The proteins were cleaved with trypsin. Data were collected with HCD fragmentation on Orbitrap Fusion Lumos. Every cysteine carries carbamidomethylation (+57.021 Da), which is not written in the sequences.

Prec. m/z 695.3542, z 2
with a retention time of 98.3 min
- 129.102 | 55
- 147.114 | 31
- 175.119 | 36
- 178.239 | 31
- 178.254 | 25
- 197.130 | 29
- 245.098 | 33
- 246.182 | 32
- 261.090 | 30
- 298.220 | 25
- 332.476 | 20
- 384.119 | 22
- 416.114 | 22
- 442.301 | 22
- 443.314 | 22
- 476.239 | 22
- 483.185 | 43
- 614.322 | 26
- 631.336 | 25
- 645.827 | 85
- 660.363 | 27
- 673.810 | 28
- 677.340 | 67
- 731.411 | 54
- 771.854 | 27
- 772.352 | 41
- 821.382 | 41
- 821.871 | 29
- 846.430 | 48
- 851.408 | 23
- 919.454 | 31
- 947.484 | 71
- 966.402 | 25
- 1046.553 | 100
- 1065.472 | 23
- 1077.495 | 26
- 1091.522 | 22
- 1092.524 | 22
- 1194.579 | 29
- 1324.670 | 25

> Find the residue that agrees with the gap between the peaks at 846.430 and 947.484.
The spacing comes out at 101.054. That corresponds to threonine (T), residue mass 101.048.

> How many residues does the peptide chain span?
Peptide length = 13 residues.

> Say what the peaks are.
{"175.119": "y1", "476.239": "y4", "660.363": "y6", "731.411": "y7", "846.430": "y8", "947.484": "y9", "1046.553": "y10", "645.827": "y12^2", "197.130": "b2"}

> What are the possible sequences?
1. VPM[Oxidation]VTDALATAER (confidence 0.99)

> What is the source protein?
ANK_REP_REGION domain-containing protein (CELE_F45F2.10, Q22974), residues 726 to 738.

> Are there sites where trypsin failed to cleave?
Missed sites: 0.